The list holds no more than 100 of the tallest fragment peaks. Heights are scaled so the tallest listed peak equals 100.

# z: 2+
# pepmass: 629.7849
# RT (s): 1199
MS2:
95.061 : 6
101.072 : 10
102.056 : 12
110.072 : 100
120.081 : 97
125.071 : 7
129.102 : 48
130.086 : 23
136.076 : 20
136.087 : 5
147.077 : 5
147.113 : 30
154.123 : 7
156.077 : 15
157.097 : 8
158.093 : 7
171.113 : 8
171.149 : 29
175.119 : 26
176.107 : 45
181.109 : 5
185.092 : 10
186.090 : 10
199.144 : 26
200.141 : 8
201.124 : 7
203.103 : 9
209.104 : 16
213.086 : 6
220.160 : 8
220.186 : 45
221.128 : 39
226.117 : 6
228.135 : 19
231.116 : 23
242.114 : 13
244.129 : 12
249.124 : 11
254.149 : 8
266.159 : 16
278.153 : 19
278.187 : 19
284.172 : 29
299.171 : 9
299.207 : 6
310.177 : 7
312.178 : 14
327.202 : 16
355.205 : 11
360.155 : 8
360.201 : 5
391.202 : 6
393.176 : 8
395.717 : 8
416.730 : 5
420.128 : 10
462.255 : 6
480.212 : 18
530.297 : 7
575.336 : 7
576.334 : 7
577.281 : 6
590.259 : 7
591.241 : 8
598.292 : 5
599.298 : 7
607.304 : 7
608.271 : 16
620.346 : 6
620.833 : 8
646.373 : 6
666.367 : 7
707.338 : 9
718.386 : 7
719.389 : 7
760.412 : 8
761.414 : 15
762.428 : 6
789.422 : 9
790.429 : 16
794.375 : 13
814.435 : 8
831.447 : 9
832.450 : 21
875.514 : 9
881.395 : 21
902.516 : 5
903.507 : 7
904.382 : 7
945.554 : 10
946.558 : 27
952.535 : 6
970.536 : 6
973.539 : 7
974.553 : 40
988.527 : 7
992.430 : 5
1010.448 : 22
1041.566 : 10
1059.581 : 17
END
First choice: FTESSVQSDMK (confident)
PTMs: none
Formula: C52H83N13O21S
Precursor error: +0.4 ppm
Share of listed intensity explained: 31%
Bond coverage: 9 of 10
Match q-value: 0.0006
Protein: Heat shock 70 kDa protein (P11144)
Position in protein: 89-99
Taxon: Plasmodium falciparum
Precursor neutral mass: 1257.555 Da
Order not fixed by the main ion series: F1-T2
Fragment matches:
147.113: y1 +K
278.153: y2 +M
393.176: y3 +D
480.212: y4 +S
608.271: y5 +Q
707.338: y6 +V
794.375: y7 +S
881.395: y8 +S
1010.448: y9 +E
249.124: b2 +FT
129.102: y1-18
130.086: y1-17
590.259: y5-18
591.241: y5-17
992.430: y9-18
231.116: b2-18
360.155: b3-18
221.128: a2
101.072: immonium Q
102.056: immonium E
120.081: immonium F

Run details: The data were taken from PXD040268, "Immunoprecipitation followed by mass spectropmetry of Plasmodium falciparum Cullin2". The biological material was derived from Plasmodium falciparum 3D7. Sample conditions: material: asexual blood-stage parasites (saponin-isolated); extract: anti-HA immunoprecipitate. The protease used was trypsin. Instrument and fragmentation method: Q Exactive HF, HCD.